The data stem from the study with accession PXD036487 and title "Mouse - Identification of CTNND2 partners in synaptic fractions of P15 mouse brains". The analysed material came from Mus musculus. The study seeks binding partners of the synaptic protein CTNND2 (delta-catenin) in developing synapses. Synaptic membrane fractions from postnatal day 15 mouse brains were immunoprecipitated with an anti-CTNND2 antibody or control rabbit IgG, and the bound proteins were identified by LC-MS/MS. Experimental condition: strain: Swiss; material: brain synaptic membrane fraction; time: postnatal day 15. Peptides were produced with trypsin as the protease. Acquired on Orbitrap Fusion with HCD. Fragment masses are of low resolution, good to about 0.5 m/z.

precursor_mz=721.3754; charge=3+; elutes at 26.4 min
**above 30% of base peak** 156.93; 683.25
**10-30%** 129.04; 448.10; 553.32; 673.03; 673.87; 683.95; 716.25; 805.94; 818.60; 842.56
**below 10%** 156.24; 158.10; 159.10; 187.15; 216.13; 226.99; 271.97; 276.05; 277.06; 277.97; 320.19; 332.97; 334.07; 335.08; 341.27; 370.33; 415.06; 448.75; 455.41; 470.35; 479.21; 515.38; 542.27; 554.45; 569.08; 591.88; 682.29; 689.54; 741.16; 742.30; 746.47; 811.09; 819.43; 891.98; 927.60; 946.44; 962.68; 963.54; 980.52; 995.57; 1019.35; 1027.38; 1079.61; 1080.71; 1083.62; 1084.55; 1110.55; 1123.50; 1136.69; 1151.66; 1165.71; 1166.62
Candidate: DRPVSQPSLVGSKEEPPPSR 99%
Mods: none; Formula: C92H152N28O32; Theoretical neutral mass: 2161.1127 Da; Error: -3.9 ppm; Explained intensity: 39%; Backbone bonds with an ion: 6 of 19; Source protein: Serine/threonine-protein kinase WNK1 (Wnk1, P83741); Residues: 161-180; Taxon: Mus musculus; Observed mass: 2161.104 Da
Matched peaks: 156.93 y1-H2O | 271.97 b2 | 542.27 y10 2+ | 553.32 y5 | 554.45 y5 M+1 | 591.88 y11 2+ | 682.29 y6 | 683.25 b6 or y19 3+ | 741.16 b14 2+ | 963.54 b9-NH3 | 980.52 b9 | 1079.61 b10 | 1083.62 y10 | 1084.55 y10 M+1 | 1136.69 b11